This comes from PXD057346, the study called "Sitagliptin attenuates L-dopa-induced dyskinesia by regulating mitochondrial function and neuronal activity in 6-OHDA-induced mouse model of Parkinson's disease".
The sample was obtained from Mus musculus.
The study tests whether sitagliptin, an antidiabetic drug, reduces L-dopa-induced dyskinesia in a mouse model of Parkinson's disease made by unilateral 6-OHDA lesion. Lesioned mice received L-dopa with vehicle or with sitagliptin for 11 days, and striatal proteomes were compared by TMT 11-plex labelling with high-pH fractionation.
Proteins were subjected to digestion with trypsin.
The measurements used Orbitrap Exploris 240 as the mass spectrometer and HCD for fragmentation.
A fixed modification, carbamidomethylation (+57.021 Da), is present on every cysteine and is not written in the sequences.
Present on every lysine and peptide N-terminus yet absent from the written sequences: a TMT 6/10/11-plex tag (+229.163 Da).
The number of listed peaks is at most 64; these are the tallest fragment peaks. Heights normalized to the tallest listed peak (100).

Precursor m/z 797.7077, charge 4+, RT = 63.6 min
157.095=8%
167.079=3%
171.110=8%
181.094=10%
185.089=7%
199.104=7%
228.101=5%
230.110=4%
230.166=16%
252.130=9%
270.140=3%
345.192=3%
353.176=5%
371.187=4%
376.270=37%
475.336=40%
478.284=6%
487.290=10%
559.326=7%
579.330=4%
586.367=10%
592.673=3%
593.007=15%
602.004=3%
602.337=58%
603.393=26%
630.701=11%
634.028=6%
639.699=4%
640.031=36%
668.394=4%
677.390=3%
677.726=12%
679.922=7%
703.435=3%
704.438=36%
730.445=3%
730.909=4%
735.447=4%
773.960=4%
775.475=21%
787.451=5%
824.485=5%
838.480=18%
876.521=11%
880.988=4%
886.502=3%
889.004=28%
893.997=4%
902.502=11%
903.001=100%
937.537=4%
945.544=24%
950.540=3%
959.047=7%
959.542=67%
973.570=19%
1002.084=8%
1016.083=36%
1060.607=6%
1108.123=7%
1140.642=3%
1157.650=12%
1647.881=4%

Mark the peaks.
157.095 int PS-CO, 167.079 int PS-H2O, 171.110 int LG, 181.094 int PT-H2O, 185.089 int PS, 199.104 int PT, 230.110 int TQ, 230.166 tag ion, 252.130 int PTA-H2O, 270.140 int PTA, 345.192 b1, 371.187 int PTAT, 376.270 y1, 475.336 y2, 478.284 y7-H2O^2, 487.290 y7^2, 559.326 b9^3, 579.330 y9^2, 586.367 y3-NH3, 602.337 b10^3, 603.393 y3, 640.031 b11^3, 677.726 b12^3, 679.922 b6^2, 704.438 y4, 730.445 b7^2, 773.960 b8^2, 775.475 y5, 838.480 b9^2, 876.521 y6, 893.997 b10-H2O^2, 903.001 b10^2, 950.540 b11-H2O^2, 959.542 b11^2, 973.570 y7, 1016.083 b12^2, 1060.607 y8, 1108.123 b14^2, 1157.650 y9

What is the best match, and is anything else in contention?
DKLGKETSEELLPSPTATQVK
Posterior probability: 99%